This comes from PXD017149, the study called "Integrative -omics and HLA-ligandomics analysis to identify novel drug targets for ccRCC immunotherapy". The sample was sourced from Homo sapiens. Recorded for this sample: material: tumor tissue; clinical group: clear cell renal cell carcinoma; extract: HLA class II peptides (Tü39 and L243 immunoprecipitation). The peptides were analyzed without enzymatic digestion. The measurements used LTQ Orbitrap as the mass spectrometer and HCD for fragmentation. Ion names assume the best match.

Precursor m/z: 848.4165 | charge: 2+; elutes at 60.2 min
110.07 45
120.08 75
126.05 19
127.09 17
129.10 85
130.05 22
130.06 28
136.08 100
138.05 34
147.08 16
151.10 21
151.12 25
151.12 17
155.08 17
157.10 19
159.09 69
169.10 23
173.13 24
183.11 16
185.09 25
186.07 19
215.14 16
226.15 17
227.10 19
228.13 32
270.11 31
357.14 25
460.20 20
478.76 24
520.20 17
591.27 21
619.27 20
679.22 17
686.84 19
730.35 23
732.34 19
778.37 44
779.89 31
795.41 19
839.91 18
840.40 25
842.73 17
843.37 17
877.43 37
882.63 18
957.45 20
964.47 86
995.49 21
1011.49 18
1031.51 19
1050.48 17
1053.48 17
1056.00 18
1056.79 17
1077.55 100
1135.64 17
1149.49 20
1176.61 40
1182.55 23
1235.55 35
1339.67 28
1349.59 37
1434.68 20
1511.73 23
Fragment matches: 778.37 [y7], 877.43 [y8], 964.47 [y9], 1077.55 [y10], 1176.61 [y11], 1339.67 [y12], 1511.73 [y14], 185.09 [b2], 357.14 [b4], 520.20 [b5], 619.27 [b6], 732.34 [b7], 157.10 [a2], 591.27 [a6], 839.91 [precursor-NH3²⁺], 270.11 [internal PGD], 136.08 [immonium Y], 840.40 [precursor-NH3²⁺ 13C]
Top hit: SPGDYVLSVSENSRVS 90%
Chemical formula: C71H114N20O28 | Precursor error: +4.3 ppm | Explained intensity: 37% | Backbone bonds with an ion: 7 of 15 | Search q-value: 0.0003 | Neutral mass: 1694.818 Da